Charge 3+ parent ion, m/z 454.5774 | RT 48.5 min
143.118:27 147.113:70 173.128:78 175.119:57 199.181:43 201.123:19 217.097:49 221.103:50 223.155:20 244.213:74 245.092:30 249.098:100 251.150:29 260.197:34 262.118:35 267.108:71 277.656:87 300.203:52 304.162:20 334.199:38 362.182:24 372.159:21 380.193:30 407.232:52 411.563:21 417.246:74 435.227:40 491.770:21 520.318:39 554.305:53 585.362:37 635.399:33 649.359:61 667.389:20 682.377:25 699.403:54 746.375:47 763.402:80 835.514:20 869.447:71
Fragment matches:
m/z 249.098: b(2)-H2O
m/z 277.656: y(4)++
m/z 417.246: y(3)
m/z 267.108: b(2)
m/z 869.447: y(7)
m/z 175.119: y(1)
m/z 554.305: y(4)
m/z 435.227: y(7)++
m/z 334.199: y(5)++
m/z 380.193: b(3)
m/z 362.182: b(3)-H2O
m/z 411.563: y(10)+++
m/z 491.770: y(8)++
m/z 304.162: y(2)
m/z 667.389: y(5)
Best candidate: EHIISDLHLER
Est. probability: 0.99
Other candidates: none
Calculated monoisotopic mass: 1360.7099 Da; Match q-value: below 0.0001; Taxon: Entamoeba histolytica; Precursor neutral mass: 1360.710 Da; Order not fixed by the main ion series: S5-D6

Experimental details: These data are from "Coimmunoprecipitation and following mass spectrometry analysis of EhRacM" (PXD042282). Material from Entamoeba histolytica HM-1:IMSS was analysed. Sample conditions: strain: HM-1:IMSS; material: trophozoites; genotype: HA-EhRacM overexpression; treatment: DSP crosslinking; medium: BIS medium; extract: anti-HA co-immunoprecipitation eluate. Digestion: trypsin. Source instrument: Orbitrap Fusion Lumos.